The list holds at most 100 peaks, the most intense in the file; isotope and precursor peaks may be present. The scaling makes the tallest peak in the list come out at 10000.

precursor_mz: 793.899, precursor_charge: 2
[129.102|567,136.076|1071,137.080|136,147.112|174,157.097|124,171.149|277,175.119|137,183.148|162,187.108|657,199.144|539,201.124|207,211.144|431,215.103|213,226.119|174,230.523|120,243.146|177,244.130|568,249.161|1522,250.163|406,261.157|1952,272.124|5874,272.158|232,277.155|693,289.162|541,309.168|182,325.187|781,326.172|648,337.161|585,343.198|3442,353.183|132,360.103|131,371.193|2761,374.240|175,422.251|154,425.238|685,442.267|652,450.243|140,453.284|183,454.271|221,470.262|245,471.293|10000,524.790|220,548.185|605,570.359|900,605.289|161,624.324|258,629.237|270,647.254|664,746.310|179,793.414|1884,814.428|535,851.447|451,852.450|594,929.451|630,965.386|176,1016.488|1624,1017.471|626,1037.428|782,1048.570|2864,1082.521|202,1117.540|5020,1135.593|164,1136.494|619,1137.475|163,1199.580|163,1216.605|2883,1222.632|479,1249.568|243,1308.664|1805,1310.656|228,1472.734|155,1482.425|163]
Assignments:
147.112 → y1 +K
261.157 → y2 +N
374.240 → y3 +I
471.293 → y4 +P
570.359 → y5 +V
814.428 → y7 +ED
929.451 → y8 +D
1016.488 → y9 +S
1117.540 → y10 +T
1216.605 → y11 +V
157.097 → b2 +VG
272.124 → b3 +D
371.193 → b4 +V
470.262 → b5 +V
243.146 → y2-H2O
453.284 → y4-H2O
454.271 → y4-NH3
1199.580 → y11-NH3
353.183 → b4-H2O
129.102 → a2
244.130 → a3
343.198 → a4
442.267 → a5
171.149 → internal VV-CO
183.148 → internal PI-CO
187.108 → internal DV-CO
199.144 → internal VV
201.124 → internal VT
211.144 → internal PI
215.103 → internal DV
325.187 → internal PIN
360.103 → internal DED
425.238 → internal DVPI
Proposed peptides:
  VGDVVTSDEDVPINK, 99%
PTMs: none; Formula: C67H111N17O27; Theoretical neutral mass: 1585.7835 Da; Explained intensity: 68%; Cleavages seen: 12 of 14; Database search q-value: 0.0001; Protein: Mucin-5AC-like (LOC113496043, A0A7E5VRJ6); Position in protein: 99-113; Species: Trichoplusia ni; Precursor neutral mass: 1585.783 Da

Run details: Species in the dataset: Spodoptera frugiperda and Trichoplusia ni. The sample: strain: High Five; material: cells; extract: tryptic peptides, high pH reversed-phase prefractionated; method: MaxQuant Andromeda peak list, HCD FTMS. enzyme=trypsin. The software merged each recognised isotope cluster into one peak at charge 1.